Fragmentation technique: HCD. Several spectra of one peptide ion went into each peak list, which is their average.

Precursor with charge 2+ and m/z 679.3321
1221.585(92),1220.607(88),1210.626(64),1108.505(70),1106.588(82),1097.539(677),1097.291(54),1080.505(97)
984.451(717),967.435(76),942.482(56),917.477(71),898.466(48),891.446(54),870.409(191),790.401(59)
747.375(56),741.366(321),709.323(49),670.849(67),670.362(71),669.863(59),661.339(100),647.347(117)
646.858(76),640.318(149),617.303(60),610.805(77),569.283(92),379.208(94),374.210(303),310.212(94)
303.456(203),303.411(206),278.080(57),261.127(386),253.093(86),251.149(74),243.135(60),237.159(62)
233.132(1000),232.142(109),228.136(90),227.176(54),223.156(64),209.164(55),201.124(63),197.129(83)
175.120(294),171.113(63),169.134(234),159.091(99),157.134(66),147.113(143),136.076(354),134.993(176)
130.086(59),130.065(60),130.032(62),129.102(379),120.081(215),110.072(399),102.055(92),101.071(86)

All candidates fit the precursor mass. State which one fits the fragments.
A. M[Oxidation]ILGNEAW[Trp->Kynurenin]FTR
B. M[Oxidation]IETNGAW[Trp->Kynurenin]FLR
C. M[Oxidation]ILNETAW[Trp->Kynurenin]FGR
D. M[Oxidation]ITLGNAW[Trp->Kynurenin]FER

M[Oxidation]ILNETAW[Trp->Kynurenin]FGR (C).

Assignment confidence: 99%
Explained peaks: 102.055 immonium E | 120.081 immonium F | 159.091 immonium W | 175.120 y1+ | 197.129 b2-CH4SO+ | 227.176 int. IL | 228.136 int. LN | 232.142 y2+ | 233.132 a2+ | 261.127 b2+ | 310.212 b3-CH4SO+ | 374.210 b3+ | 379.208 y3+ | 569.283 y4+ | 617.303 b5+ | 640.318 y5+ | 741.366 y6+ | 870.409 y7+ | 967.435 y8-NH3+ | 984.451 y8+ | 1080.505 y9-NH3+ | 1097.539 y9+ | 1108.505 b9-H2O+ | 1210.626 y10+